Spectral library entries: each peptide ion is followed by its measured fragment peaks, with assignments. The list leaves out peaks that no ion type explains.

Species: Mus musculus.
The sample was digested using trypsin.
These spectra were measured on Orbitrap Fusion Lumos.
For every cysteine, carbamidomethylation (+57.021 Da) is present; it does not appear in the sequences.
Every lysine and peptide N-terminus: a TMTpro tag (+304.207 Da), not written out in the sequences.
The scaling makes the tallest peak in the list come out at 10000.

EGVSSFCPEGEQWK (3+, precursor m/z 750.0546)
{120.081, 3511} [imm. F] {434.262, 1391} [b1] {451.322, 10000} [y1] {491.279, 1665} [b2] {590.355, 1938} [b3] {637.408, 2666} [y2] {677.391, 1425} [b4] {746.420, 1541} [b5-H2O]
{748.453, 3287} [y3-NH3] {764.416, 2199} [b5] {765.450, 1188} [y3] {911.493, 1090} [b6] {1071.538, 1057} [b7]
Confidence: strong, 90%

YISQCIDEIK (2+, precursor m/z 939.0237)
{305.216, 3826} [intact tag] {440.287, 3432} [a1] {451.321, 6037} [y1] {468.280, 10000} [b1] {564.403, 1889} [y2] {581.364, 4610} [b2] {650.390, 930} [b3-H2O] {668.396, 2178} [b3]
{693.453, 2379} [y3] {796.456, 2231} [b4] {808.472, 2656} [y4] {921.560, 1131} [y5] {928.490, 2336} [a5] {956.483, 1696} [b5] {1081.575, 1391} [y6] {1296.688, 1544} [y8]
{1313.631, 2102} [b8]
Confidence: very strong, 99%